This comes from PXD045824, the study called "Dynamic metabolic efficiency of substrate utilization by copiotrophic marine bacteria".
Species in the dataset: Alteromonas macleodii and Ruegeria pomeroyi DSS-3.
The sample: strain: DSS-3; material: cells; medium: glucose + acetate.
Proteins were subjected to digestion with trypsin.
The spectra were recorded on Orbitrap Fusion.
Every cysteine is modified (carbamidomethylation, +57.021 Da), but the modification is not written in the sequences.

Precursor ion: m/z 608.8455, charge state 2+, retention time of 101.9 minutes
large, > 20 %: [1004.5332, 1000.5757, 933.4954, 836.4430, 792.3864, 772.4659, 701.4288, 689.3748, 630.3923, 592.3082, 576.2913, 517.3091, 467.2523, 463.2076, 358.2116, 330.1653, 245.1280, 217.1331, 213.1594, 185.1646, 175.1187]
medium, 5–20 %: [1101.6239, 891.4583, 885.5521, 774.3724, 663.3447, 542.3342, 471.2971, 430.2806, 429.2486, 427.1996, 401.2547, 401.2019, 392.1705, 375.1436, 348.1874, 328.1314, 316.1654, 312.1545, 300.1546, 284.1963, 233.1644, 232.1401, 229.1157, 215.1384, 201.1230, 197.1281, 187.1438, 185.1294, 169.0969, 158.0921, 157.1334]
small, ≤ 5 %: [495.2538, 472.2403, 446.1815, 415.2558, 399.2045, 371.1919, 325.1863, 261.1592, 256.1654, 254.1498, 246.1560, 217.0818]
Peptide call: VIAPFILACGR
Estimated confidence: almost certain, 99%
Formula: C56H93N15O13S | Theoretical neutral mass: 1215.6798 Da | Mass error: -2.8 ppm | Explained intensity: 66% | Bond coverage: 9 of 10 | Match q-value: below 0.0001 | Species: Ruegeria pomeroyi | Neutral mass: 1215.676 Da | Order not shown by the fragments: V1-I2
Peak identities: internal IA-CO 157.1334, y1-NH3 158.0921, internal AP 169.0969, y1 175.1187, internal IA 185.1294, a2 185.1646, b2 213.1594, internal PF-CO 217.1331, y2 232.1401, internal FI-CO 233.1644, internal PF 245.1280, internal FI 261.1592, b3 284.1963, internal APF 316.1654, internal PFI 358.2116, y3-NH3 375.1436, y3 392.1705, internal IAPF 429.2486, y4-NH3 446.1815, y4 463.2076, y8^2 467.2523, internal PFIL 471.2971, internal PFILA 542.3342, y5 576.2913, y6 689.3748, y7 836.4430, y8 933.4954, y9 1004.5332
Another precursor seems to contribute: LTDLAAISALAR, charge 2, m/z 607.86; its peaks: b2 215.1384, y2 246.1560, b3 330.1653, y5 517.3091, y6 630.3923, y7 701.4288, y8 772.4659, y9 885.5521, y10 1000.5757, y11 1101.6239